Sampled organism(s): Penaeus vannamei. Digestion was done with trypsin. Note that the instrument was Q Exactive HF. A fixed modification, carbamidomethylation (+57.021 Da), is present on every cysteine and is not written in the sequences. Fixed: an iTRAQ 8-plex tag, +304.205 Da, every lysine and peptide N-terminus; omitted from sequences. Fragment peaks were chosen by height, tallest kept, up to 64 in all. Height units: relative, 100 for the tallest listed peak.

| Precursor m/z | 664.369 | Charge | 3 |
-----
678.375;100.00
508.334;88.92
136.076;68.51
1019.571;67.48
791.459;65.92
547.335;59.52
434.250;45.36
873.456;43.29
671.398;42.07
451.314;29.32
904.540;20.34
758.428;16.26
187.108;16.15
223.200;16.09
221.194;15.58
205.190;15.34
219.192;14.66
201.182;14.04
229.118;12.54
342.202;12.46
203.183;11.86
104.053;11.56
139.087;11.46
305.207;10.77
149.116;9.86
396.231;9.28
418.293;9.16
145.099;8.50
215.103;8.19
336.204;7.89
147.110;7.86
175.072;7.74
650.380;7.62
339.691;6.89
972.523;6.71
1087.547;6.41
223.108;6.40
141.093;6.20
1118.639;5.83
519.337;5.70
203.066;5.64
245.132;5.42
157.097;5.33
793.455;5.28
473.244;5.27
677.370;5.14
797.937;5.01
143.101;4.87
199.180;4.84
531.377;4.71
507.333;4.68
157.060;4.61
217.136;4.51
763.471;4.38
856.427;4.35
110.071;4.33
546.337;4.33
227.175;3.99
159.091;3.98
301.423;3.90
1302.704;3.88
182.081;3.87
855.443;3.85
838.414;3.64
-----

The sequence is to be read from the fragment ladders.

Precursor record: m/z 664.369 | charge 3+ | neutral mass 1990.085 Da.

y series, read from the C-terminus, starting from water plus a proton (19.018):
y1 451.314: +432.296 = K(+304.21)
y2 508.334: +57.020 = G
y3 671.398: +163.064 = Y
y4 758.428: +87.030 = S
y5 873.456: +115.028 = a gap consistent with D
y6 972.523: +99.067 = V
y7 1087.547: +115.024 = D
Gap between the last y ion and the whole peptide (MH+): 903.55 = residues left unassigned

Here is the b series, read from the N-terminus and starting from a proton (1.007):
b1 434.250: +433.243 = E with the terminal +304.21
b2 547.335: +113.085 = L/I
b3 678.375: +131.040 = M
b4 791.459: +113.084 = L/I
b5 904.540: +113.081 = L/I
b6 1019.571: +115.031 = D
b7 1118.639: +99.068 = V

Combined: ELMLLDV[115.028]SYGK. These steps give only the mass of each gap. L stands for leucine or isoleucine, which have the same mass.

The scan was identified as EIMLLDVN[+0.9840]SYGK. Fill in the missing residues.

115.028: N[+0.9840], 115.027 by calculation
Peptide mass: 1990.091 Da (calculated).

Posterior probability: 99%
What each peak is: imm. M at 104.05, imm. Y at 136.08, internal N[+0.9840]S-CO at 175.07, internal DV-CO at 187.11, internal LL-CO at 199.18, internal N[+0.9840]S at 203.07, internal DV at 215.10, internal IM-CO at 217.14, internal LL at 227.18, internal LD at 229.12, internal IM at 245.13, y(3)++ at 336.20, internal LLD at 342.20, b(1) at 434.25, y(1) at 451.31, y(2) at 508.33, a(2) at 519.34, b(2) at 547.34, a(3) at 650.38, y(3) at 671.40, b(3) at 678.38, y(4) at 758.43, b(4) at 791.46, y(5)-H2O at 855.44, y(5)-NH3 at 856.43, y(5) at 873.46, b(5) at 904.54, y(6) at 972.52, b(6) at 1019.57, y(7) at 1087.55, b(7) at 1118.64